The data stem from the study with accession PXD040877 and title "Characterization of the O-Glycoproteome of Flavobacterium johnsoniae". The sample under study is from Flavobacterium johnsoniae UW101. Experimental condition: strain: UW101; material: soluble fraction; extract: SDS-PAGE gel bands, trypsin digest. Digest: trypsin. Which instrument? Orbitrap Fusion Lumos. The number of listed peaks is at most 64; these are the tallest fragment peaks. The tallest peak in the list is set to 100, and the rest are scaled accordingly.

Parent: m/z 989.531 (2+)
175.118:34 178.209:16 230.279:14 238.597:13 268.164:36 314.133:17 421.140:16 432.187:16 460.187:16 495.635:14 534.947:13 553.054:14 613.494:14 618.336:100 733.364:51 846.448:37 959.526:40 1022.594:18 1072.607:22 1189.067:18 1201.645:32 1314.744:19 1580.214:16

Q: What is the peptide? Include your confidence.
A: ATLYNTIELLLDC(+57.02)ALVR (confidence 0.99)

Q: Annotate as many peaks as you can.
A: 175.12 y1+, 268.16 b3-H2O+, 460.19 internal-LDC(+57.02)A, 618.34 y5+, 733.36 y6+, 846.45 y7+, 959.53 y8+, 1072.61 y9+, 1201.65 y10+, 1314.74 y11+

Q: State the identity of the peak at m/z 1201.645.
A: The ion y10+ gives the peak at m/z 1201.645; it corresponds to the last 10 residues (ELLLDCALVR), charge 1+.

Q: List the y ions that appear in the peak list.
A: y1, y5, y6, y7, y8, y9, y10 and y11.

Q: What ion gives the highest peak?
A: The ion observed at m/z 618.336 is y5+. It represents the last 5 residues (CALVR), charge 1+.